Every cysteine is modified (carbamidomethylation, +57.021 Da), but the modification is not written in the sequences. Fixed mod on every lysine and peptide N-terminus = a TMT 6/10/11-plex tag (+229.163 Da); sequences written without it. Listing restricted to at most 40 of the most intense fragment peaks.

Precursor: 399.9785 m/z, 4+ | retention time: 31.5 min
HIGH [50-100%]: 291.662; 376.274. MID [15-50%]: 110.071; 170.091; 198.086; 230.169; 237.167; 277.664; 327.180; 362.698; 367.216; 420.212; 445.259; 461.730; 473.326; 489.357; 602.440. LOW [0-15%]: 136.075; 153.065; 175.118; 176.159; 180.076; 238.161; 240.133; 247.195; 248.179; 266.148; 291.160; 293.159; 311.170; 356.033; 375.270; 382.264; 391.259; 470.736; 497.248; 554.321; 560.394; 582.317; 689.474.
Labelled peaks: 376.274 is y1 +K; 473.326 is y2 +P; 237.167 is y2^2; 445.259 is b2 +SQ; 582.317 is b3 +H; 291.662 is b3^2; 327.180 is b4^2 +A; 362.698 is b5^2 +A; 420.212 is b6^2 +D; 470.736 is b7^2 +T; 461.730 is b7-18^2; 497.248 is b8-18^2; 554.321 is a3; 110.071 is H immonium; 230.169 is tag ion
Ranking:
1. SQHAADTALPK | highly likely
Mods: only the fixed ones
Theoretical neutral mass: 1595.9037 Da
Error: -11.8 ppm
Share of listed intensity explained: 63%
Bonds covered: 8 of 10
Species: Mus musculus

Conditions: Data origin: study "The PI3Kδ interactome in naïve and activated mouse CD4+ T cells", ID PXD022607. Sample from Mus musculus. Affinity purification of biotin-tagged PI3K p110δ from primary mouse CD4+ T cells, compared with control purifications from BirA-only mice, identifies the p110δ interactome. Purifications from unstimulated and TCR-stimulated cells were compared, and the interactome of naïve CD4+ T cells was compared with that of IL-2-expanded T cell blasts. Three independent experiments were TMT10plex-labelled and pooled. Sample details: material: CD4+ T cell blasts; extract: streptavidin affinity purification; mixed: p110δ-AviTag vs control pull-down, unstimulated vs TCR-stimulated. Protease for the digest: trypsin. Mass spectrometer Q Exactive Plus, fragmentation HCD.